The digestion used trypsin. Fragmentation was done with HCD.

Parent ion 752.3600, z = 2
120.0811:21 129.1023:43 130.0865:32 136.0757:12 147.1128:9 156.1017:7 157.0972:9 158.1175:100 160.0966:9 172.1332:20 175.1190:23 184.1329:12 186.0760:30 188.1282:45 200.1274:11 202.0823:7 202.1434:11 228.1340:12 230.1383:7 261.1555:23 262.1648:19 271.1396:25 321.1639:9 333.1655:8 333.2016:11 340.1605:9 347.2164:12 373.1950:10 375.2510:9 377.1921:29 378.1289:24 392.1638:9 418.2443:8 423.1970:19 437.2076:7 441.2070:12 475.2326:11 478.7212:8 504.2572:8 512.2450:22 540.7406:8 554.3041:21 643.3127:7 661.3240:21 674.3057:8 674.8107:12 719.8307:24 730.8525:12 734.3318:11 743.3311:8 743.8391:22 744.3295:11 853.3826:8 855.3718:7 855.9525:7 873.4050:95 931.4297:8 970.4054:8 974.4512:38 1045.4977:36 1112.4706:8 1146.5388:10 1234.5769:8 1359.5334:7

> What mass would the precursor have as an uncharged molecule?
1502.705 Da; that is (m/z − 1.00728) times 2.

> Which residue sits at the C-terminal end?
Lysine, K.

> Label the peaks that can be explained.
873.41 -> y7+, 129.10 -> a1+, 974.45 -> y8+, 1045.50 -> y9+, 130.09 -> y1-NH3+, 271.14 -> b2+, 512.25 -> b5-H2O+, 743.84 -> precursor-NH3++, 661.32 -> y5+, 441.21 -> b4-H2O+, 674.81 -> y12++ 13C, 1146.54 -> y10+, 340.16 -> b3-H2O+, 157.10 -> b1+, 147.11 -> y1+, 418.24 -> y3+, 674.31 -> y12++, 478.72 -> y8-H2O++, 437.21 -> y7++, 643.31 -> y5-H2O+

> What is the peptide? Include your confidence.
[+43.0058]-INSTATPDQDRDK
Confidence: highly likely
Alternative assignments: none in contention